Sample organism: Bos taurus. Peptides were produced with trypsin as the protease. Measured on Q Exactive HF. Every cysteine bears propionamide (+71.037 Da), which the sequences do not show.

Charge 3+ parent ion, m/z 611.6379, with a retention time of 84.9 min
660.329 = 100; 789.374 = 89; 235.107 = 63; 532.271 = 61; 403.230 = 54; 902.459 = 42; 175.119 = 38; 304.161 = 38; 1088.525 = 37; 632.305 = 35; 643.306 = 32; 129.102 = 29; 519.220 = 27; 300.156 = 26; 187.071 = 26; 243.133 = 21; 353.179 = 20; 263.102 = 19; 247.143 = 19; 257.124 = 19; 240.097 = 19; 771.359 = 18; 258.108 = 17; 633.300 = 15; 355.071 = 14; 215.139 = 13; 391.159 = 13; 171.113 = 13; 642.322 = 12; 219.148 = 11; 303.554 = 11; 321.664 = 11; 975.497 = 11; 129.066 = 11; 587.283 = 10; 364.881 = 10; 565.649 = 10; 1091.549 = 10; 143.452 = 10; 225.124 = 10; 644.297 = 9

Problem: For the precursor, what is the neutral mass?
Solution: By the relation M = (m/z − 1.00728) × 3, M is 1831.892 Da.

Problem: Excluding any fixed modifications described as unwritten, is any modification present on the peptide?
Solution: None.

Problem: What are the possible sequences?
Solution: {"DFQQLLGELEQEVER": "99%"}

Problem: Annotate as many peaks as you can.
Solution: 171.113: int LG, 175.119: y1, 187.071: int GE, 215.139: int EL-28, 225.124: int EL-18, 235.107: a2, 240.097: int EQ-18, 243.133: int EL, 257.124: int QQ, 258.108: int EQ, 263.102: b2, 300.156: int LGE, 304.161: y2, 321.664: y5-18(2+), 391.159: b3, 403.230: y3, 519.220: b4, 532.271: y4, 632.305: b5, 642.322: y5-18, 643.306: y5-17, 660.329: y5, 771.359: y6-18, 789.374: y6, 902.459: y7, 1088.525: y9

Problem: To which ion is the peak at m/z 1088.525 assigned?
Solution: m/z 1088.525 is y9: the last 9 residues (GELEQEVER), charge 1+.

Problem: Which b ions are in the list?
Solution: b2, b3, b4 and b5.

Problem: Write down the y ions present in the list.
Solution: y1, y2, y3, y4, y5, y6, y7 and y9.

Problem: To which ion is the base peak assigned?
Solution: The peak at m/z 660.329 is assigned to y5, which represents the last 5 residues (QEVER), charge 1+.